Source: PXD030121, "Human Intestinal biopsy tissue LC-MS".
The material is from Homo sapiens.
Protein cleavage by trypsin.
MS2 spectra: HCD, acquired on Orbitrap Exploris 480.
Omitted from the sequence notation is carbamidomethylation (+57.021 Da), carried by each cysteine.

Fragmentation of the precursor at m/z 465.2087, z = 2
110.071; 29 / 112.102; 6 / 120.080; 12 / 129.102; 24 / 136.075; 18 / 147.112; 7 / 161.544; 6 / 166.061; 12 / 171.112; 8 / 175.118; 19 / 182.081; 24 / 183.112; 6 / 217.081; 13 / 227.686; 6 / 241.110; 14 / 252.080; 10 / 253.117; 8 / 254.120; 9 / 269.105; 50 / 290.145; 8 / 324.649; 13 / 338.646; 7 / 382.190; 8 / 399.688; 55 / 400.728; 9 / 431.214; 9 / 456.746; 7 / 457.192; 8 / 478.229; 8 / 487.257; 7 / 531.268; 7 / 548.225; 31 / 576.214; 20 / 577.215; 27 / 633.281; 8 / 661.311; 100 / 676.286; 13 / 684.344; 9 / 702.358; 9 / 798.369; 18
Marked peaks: y1 +R = 175.118, y2 +D = 290.145, y4 +EE = 548.225, y5 +L = 661.311, y6 +H = 798.369, y6^2 = 399.688, b2 +MH = 269.105, b3 +L = 382.190, a2 = 241.110, immonium H = 110.071
Top candidate: MHLEEDR
How sure: high, 99%
Matched intensity: 50% | Backbone bonds with an ion: 5 of 6 | Protein: Hephaestin (HEPH, Q9BQS7) | Observed mass: 928.403 Da | Order not fixed by the main ion series: none